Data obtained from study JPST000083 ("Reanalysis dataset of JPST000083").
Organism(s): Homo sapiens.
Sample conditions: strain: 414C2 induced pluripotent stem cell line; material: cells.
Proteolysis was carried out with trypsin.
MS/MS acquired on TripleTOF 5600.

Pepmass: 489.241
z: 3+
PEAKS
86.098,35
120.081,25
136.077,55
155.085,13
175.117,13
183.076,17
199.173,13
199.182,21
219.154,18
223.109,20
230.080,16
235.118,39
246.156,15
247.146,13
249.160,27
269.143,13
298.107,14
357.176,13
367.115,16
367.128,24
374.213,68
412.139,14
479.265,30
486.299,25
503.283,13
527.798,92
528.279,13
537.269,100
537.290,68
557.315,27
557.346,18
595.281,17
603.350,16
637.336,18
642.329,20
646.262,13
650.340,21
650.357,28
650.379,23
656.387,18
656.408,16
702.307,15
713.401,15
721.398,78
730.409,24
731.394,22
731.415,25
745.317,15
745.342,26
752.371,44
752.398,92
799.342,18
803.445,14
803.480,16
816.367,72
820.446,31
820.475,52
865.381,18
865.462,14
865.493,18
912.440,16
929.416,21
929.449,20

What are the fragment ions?
175.117 [y1 +R] | 246.156 [y2 +A] | 374.213 [y3 +Q] | 537.269 [y4 +Y] | 269.143 [y4^2+] | 650.357 [y5 +L] | 721.398 [y6 +A] | 820.475 [y7 +V] | 479.265 [y8^2+ +H] | 527.798 [y9^2+ +P] | 642.329 [y11^2+ +DN] | 183.076 [b2 +[-17.0265]-QA] | 298.107 [b3 +D] | 412.139 [b4 +N] | 646.262 [b6 +PH] | 745.317 [b7 +V] | 816.367 [b8 +A] | 929.449 [b9 +L] | 803.445 [y7-17] | 799.342 [b8-17] | 235.118 [internal PH] | 86.098 [Imm-L/I] | 136.077 [Imm-Y]

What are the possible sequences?
[-17.0265]-QADNPHVALYQAR 0.99

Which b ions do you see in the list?
b2, b3, b4, b6, b7, b8 and b9.

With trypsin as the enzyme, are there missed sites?
Zero missed sites.

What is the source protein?
Hypoxia up-regulated protein 1 (HYOU1, Q9Y4L1), residues 107 to 119.